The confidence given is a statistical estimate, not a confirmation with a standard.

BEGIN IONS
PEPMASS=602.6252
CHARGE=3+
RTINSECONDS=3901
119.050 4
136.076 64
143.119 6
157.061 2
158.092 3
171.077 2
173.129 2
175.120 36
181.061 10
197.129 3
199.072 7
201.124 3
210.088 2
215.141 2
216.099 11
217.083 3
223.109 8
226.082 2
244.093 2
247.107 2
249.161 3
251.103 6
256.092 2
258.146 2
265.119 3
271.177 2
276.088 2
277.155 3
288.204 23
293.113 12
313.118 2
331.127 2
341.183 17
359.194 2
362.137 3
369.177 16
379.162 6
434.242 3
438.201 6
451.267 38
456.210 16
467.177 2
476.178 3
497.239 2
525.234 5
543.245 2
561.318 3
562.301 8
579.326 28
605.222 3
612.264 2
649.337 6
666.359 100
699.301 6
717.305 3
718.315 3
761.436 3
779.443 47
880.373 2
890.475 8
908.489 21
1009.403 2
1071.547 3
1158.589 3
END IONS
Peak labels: y1 (175.120); y2 (288.204); y3 (451.267); y4 (579.326); y5 (666.359); y6 (779.443); y7 (908.489); y8 (1071.547); y9 (1158.589); b2 (217.083); y1-17 (158.092); y2-17 (271.177); y3-17 (434.242); y4-18 (561.318); y4-17 (562.301); y5-17 (649.337); y6-18 (761.436); y7-18 (890.475); b2-18 (199.072); b3-18 (256.092); b4-18 (369.177); b5-18 (456.210); b6-18 (543.245); b8-18 (717.305); b9-18 (880.373); LS-28 internal (173.129); LS internal (201.124); SQ internal (216.099); SY-28 internal (223.109); YI-28 internal (249.161); SY internal (251.103); SGL internal (258.146); YE-28 internal (265.119); YI internal (277.155); YE internal (293.113); SQY internal (379.162); SSYE internal (467.177); immonium Y (136.076)
Matches:
  ESGLSSSSYELSQYIR	near certain
PTMs: none; Calculated mass: 1804.8479 Da; Explained intensity: 84%; Backbone bonds with an ion: 10 of 15; Protein: Protein transport protein Sec16B (SEC16B, Q96JE7); Residues: 228-243; Taxon: Homo sapiens; Observed mass: 1804.854 Da; Residues the ladder does not order: E1-S2, G3-S7

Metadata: Organism of origin: Homo sapiens. Proteins were cut into peptides with trypsin. Fragmentation method: HCD.